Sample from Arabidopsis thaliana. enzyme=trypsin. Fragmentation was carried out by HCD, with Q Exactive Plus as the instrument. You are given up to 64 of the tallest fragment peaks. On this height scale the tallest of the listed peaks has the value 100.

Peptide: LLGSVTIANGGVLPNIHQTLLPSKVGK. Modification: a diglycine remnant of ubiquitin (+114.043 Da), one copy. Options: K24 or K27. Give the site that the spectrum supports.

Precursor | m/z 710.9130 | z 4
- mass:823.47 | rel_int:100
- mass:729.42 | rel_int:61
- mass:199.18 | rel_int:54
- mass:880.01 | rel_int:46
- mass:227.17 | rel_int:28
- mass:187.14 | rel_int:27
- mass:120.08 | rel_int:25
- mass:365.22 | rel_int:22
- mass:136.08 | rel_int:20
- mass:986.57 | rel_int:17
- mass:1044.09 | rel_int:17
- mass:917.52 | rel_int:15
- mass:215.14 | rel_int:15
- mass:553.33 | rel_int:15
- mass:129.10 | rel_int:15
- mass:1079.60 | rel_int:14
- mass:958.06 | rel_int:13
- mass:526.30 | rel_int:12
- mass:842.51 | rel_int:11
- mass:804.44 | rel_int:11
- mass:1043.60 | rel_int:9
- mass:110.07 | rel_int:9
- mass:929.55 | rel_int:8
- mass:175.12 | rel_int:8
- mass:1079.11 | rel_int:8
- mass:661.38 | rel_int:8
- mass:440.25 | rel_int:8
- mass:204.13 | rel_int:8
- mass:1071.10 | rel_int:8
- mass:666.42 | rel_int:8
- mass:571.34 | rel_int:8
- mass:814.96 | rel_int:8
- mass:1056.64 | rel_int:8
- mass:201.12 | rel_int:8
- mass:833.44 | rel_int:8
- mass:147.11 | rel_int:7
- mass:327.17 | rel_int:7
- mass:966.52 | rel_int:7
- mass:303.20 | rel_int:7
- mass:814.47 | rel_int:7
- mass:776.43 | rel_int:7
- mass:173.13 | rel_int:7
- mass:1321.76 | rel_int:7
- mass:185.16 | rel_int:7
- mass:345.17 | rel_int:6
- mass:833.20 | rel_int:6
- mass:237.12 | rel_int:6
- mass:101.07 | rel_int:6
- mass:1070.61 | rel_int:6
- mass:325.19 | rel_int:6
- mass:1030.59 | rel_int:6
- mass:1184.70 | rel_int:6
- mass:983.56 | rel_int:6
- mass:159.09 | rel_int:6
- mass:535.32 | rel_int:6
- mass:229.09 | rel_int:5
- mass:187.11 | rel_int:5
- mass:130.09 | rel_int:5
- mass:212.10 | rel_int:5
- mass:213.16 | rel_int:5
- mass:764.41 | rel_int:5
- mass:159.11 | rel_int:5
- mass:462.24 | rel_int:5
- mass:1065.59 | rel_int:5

Site: K24. Peptide: LLGSVTIANGGVLPNIHQTLLPSK[+114.0429]VGK. The signal assigned to y1 at 147.11, y2 at 204.13 and y3 at 303.20 is compatible with K24 and not with K27.

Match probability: 0.99
Labelled peaks: y1 147.11, y2 204.13, y3 303.20, y6 729.42, y6 2+ 365.22, y7 842.51, y9 1056.64, y10 1184.70, y11 1321.76, y11 2+ 661.38, y14 2+ 823.47, y15 2+ 880.01, y16 2+ 929.55, y17 2+ 958.06, y18 2+ 986.57, y19 2+ 1043.60, y20 2+ 1079.11, b2 227.17, b6 571.34, b11 983.56, y1-H2O 129.10, y1-NH3 130.09, y2-NH3 187.11, y14-H2O 2+ 814.47, y14-NH3 2+ 814.96, b6-H2O 553.33, b7-H2O 666.42, b11-NH3 966.52, b12-NH3 1065.59, a2 199.18, internal VT-CO 173.13, internal VL-CO 185.16, internal TI-CO 187.14, internal VT 201.12, internal PN 212.10, internal VL 213.16, internal TI 215.14, internal NGG 229.09, internal LPN 325.19, internal GSVT 345.17, internal PNIH 462.24, internal PSK[+114.0429]V 526.30, Imm-Q 101.07, Imm-H 110.07, y19 2+ 13C 1044.09